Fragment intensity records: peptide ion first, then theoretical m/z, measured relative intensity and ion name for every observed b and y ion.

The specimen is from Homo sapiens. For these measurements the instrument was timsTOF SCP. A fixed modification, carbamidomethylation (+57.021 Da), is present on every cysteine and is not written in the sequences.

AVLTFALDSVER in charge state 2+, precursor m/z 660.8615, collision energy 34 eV
385.245, 100 (b4+)
490.262, 90 (y4+)
605.289, 99 (y5+)
718.373, 54 (y6+)
789.410, 64 (y7+)
936.479, 77 (y8+)
1037.526, 82 (y9+)

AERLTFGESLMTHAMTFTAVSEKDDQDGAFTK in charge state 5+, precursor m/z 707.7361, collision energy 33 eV
248.160, 95 (y2+)
357.188, 75 (b3+)
395.229, 65 (y3+)
470.272, 29 (b4+)
496.246, 72 (b9++)
523.287, 37 (y5+)
571.320, 44 (b5+)
627.286, 62 (y11++)
638.314, 47 (y6+)
670.802, 81 (y12++)
720.336, 66 (y13++)
755.855, 99 (y14++)
766.373, 73 (y7+)
775.410, 33 (b7+)
806.378, 52 (y15++)
838.400, 44 (b15++)
879.913, 77 (y16++)
881.400, 27 (y8+)
888.924, 6 (b16++)
904.452, 78 (b8+)
930.437, 62 (y17++)
962.458, 100 (b17++)
991.484, 94 (b9+)
1100.005, 87 (y20++)
1124.522, 43 (y10+)

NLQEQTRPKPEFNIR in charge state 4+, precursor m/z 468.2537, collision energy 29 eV
356.193, 83 (b3+)
388.208, 86 (y6++)
402.246, 57 (y3+)
548.299, 100 (b9++)
549.314, 43 (y4+)
629.357, 76 (y10++)
678.357, 37 (y5+)
693.386, 48 (y11++)
757.907, 44 (y12++)
775.410, 60 (y6+)
821.937, 79 (y13++)
1000.557, 35 (y8+)

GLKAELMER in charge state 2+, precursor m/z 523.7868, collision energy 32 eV
304.162, 16 (y2+)
370.245, 17 (b4+)
435.202, 41 (y3+)
499.287, 28 (b5+)
548.286, 47 (y4+)
677.329, 100 (y5+)
743.412, 12 (b7+)
748.366, 90 (y6+)
876.461, 25 (y7+)

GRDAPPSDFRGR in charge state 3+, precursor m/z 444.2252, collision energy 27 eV
268.159, 100 (y4++)
329.157, 66 (b3+)
369.188, 85 (y6++)
400.194, 59 (b4+)
417.714, 70 (y7++)
466.241, 63 (y8++)
497.247, 53 (b5+)
501.759, 66 (y9++)
559.273, 6 (y10++)
796.358, 58 (b8+)